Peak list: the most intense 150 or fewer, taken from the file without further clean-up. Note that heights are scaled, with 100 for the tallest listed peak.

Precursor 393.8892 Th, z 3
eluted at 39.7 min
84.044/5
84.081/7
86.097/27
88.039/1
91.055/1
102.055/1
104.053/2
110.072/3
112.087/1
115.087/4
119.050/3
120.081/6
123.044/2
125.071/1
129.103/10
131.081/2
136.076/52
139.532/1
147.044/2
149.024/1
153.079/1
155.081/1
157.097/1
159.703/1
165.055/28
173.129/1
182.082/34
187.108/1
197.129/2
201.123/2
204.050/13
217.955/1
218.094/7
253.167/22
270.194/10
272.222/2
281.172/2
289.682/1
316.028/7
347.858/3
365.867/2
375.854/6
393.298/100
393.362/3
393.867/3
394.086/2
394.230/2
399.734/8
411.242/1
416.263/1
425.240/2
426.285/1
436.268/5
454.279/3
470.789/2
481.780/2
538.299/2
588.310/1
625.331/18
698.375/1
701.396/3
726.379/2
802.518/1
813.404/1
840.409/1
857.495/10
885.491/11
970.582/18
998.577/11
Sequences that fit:
1. LRPSTSRSLY, very strong, 99%
Elemental formula: C51H86N16O16
Theoretical neutral mass: 1178.6408 Da
Precursor error: +4.2 ppm
Bond coverage: 8 of 9
Source protein: Vimentin (VIM, P08670)
Taxon: Homo sapiens
Order not shown by the fragments: L1-R2
Annotated peaks: 86.097 -> imm L/I, 112.087 -> imm R-NH3, 136.076 -> imm Y, 173.129 -> int SL-CO, 182.082 -> y1, 201.123 -> int SL, 253.167 -> b2-NH3, 270.194 -> b2, 399.734 -> b7++, 426.285 -> a4, 436.268 -> b4-H2O, 454.279 -> b4, 538.299 -> y4, 625.331 -> y5, 726.379 -> y6, 813.404 -> y7, 857.495 -> a8, 885.491 -> b8, 970.582 -> a9, 998.577 -> b9

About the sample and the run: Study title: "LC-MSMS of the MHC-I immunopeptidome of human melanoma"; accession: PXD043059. Source organism: Homo sapiens. Data were acquired on peptides that had not been treated with a protease. These spectra were measured on orbitrap.